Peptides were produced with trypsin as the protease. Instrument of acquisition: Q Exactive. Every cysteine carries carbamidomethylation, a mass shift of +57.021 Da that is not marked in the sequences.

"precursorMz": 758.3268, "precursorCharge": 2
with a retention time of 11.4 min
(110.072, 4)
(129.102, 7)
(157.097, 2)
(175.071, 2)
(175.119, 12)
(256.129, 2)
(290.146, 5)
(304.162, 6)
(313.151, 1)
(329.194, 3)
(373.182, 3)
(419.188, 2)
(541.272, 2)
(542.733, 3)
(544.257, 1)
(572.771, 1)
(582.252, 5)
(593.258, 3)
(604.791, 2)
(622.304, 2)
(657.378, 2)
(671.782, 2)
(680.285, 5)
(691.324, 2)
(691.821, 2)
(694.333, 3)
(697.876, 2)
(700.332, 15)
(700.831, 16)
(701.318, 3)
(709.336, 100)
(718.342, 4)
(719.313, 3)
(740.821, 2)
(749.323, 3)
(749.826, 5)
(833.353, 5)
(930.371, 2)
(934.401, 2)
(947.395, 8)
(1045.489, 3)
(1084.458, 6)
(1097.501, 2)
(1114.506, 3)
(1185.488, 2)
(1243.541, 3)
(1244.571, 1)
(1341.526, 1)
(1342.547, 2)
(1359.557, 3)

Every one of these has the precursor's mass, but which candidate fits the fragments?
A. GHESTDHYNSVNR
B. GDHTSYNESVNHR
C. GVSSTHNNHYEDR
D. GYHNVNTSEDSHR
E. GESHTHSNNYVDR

GVSSTHNNHYEDR (C).

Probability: 90%
Annotated peaks: 110.07 (H immonium), 129.10 (a2), 157.10 (b2), 175.12 (y1), 290.15 (y2), 313.15 (b4-H2O), 419.19 (y3), 542.73 (y8 2+), 582.25 (y4), 593.26 (y9 2+), 671.78 (y11-NH3 2+), 680.29 (y11 2+), 719.31 (y5), 749.32 (precursor-H2O 2+), 749.83 (precursor-NH3 2+), 833.35 (y6), 930.37 (y7-NH3), 934.40 (b9), 947.40 (y7), 1084.46 (y8), 1185.49 (y9), 1341.53 (b12), 1342.55 (y11-NH3), 1359.56 (y11)